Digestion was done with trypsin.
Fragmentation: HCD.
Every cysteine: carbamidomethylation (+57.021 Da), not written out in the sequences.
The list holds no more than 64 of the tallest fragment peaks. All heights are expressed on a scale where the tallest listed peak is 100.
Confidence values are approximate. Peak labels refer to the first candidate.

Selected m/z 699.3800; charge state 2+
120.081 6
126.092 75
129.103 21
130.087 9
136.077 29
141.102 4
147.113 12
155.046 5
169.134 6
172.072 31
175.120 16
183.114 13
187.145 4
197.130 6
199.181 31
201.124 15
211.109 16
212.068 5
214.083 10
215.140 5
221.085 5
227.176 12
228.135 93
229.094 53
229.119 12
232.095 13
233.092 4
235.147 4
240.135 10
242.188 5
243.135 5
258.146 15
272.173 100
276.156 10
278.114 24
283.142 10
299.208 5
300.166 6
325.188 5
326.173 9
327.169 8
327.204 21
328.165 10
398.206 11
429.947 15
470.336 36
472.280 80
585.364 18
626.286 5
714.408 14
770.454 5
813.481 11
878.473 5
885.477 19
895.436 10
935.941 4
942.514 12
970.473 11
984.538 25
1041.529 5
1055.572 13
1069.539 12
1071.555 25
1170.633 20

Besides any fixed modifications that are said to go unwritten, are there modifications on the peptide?
Yes. Modification entry: acetylation on the N-terminus.

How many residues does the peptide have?
12 residues.

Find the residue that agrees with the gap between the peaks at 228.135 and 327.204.
A difference of 99.069 is observed; it matches valine (V), residue mass 99.068.

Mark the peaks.
- 147.11: y1 +K
- 276.16: y2 +E
- 472.28: y4 +PV
- 585.36: y5 +L
- 714.41: y6 +E
- 813.48: y7 +V
- 942.51: y8 +E
- 1071.56: y9 +E
- 1170.63: y10 +V
- 228.14: b2 +[Acetyl]-GK
- 327.20: b3 +V
- 129.10: y1-18
- 130.09: y1-17
- 258.15: y2-18
- 211.11: b2-17
- 299.21: a3
- 326.17: internal PVE

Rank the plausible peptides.
[Acetyl]-GKVEEVELPVEK [85%] / anything else [15%]